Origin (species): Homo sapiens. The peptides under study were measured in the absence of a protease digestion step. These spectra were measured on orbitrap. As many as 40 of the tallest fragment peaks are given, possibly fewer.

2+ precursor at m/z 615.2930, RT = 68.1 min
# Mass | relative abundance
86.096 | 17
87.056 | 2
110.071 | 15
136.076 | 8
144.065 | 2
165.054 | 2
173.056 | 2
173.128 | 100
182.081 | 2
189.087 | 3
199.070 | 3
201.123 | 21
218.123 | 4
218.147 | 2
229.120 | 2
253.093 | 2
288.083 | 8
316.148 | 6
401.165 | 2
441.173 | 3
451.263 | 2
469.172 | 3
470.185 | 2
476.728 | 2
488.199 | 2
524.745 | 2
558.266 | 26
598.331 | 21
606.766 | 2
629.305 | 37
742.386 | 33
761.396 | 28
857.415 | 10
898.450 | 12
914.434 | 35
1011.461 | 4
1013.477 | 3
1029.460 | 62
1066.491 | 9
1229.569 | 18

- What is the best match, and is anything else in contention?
  SLDGDLAGRYY
Reliability: 99%

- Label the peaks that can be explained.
  86.10	immonium L/I
136.08	immonium Y
173.06	int DG
173.13	a2
182.08	y1
201.12	b2
229.12	int LD
288.08	int DGD
316.15	b3
401.17	int LDGD
470.19	b5-H2O
488.20	b5
558.27	y4
629.31	y5
742.39	y6
857.42	y7
914.43	y8
1011.46	y9-H2O
1029.46	y9
Likely co-fragmented peptide: DTDHYFLRY, charge 2, m/z 615.28; its peaks: y3 451.26, y4 598.33, y5 761.40, y6 898.45, y7 1013.48